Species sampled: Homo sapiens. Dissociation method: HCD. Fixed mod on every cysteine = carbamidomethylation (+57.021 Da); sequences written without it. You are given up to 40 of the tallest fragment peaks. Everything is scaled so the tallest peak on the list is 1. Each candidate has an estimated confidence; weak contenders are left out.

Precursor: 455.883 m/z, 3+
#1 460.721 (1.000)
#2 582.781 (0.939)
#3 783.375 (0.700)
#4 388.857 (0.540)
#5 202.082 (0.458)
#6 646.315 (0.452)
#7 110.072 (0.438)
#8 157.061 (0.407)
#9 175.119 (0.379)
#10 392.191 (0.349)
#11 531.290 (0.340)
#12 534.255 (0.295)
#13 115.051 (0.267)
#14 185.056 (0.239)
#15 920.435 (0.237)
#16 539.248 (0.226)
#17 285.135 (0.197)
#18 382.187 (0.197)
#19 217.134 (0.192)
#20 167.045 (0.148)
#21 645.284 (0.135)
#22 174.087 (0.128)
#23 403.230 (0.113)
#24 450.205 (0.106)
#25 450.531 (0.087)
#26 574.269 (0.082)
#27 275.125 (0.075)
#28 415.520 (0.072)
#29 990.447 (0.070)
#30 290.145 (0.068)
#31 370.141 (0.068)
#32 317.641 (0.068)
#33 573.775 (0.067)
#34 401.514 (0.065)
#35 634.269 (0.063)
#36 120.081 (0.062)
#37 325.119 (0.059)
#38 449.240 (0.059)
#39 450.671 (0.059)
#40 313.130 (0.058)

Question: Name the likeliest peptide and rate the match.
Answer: SNPFHHDQLDR, 0.99

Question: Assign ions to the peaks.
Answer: Imm-H at 110.072, Imm-F at 120.081, a2 at 174.087, y1 at 175.119, b2-NH3 at 185.056, b2 at 202.082, internal-HH at 275.125, internal-FH at 285.135, y2 at 290.145, internal-PFH at 382.187, y9+++ at 388.857, y6++ at 392.191, y3 at 403.230, prec-NH3+++ at 450.205, y7++ at 460.721, y4 at 531.290, y8++ at 534.255, y9-H2O++ at 573.775, y9-NH3++ at 574.269, y9++ at 582.781, internal-PFHHD at 634.269, y5 at 646.315, y6 at 783.375, y7 at 920.435